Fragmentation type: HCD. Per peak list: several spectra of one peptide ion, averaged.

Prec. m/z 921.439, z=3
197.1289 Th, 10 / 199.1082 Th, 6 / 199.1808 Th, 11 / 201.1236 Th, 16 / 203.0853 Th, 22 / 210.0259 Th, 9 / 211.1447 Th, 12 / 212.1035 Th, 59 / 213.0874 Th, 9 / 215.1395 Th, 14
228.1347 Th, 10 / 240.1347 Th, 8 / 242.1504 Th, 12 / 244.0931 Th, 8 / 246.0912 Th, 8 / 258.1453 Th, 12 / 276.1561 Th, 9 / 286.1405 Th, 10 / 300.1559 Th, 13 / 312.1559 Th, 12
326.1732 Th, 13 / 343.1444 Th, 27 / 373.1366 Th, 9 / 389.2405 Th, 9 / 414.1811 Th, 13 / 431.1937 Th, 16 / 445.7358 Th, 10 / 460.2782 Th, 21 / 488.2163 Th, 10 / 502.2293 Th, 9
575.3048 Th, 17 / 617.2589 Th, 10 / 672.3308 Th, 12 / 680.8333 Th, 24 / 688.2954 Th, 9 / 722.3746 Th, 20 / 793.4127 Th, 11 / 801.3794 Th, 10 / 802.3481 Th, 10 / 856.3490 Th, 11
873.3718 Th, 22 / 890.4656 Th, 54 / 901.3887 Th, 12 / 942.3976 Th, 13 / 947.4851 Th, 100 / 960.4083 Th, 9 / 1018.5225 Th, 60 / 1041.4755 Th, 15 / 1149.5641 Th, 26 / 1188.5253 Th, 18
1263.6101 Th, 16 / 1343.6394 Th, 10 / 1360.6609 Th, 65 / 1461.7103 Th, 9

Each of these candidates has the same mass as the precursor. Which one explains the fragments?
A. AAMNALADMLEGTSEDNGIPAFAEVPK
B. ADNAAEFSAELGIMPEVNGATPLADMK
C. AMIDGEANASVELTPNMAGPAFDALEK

The answer is C, AMIDGEANASVELTPNMAGPAFDALEK. Tally of matched b and y ions: 1 for A, 0 for B and 24 for C.

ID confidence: 99%
Ion assignments: 276.1561 [y(2) +EK], 389.2405 [y(3) +L], 460.2782 [y(4) +A], 575.3048 [y(5) +D], 722.3746 [y(6) +F], 793.4127 [y(7) +A], 890.4656 [y(8) +P], 445.7358 [y(8)++], 947.4851 [y(9) +G], 1018.5225 [y(10) +A], 1149.5641 [y(11) +M], 1263.6101 [y(12) +N], 1360.6609 [y(13) +P], 680.8333 [y(13)++], 1461.7103 [y(14) +T], 203.0853 [b(2) +AM], 431.1937 [b(4) +ID], 488.2163 [b(5) +G], 617.2589 [b(6) +E], 688.2954 [b(7) +A], 802.3481 [b(8) +N], 873.3718 [b(9) +A], 960.4083 [b(10) +S], 1188.5253 [b(12) +VE], 258.1453 [y(2)-H2O], 1343.6394 [y(13)-NH3], 856.3490 [b(9)-NH3], 942.3976 [b(10)-H2O], 1041.4755 [b(11)-H2O], 197.1289 [int. LT-H2O], 199.1082 [int. TP], 212.1035 [int. PN], 215.1395 [int. LT], 246.0912 [int. NM], 286.1405 [int. IDG], 300.1559 [int. DAL], 343.1444 [int. PNM], 373.1366 [int. DGEA], 414.1811 [int. PNMA], 502.2293 [int. PAFDA]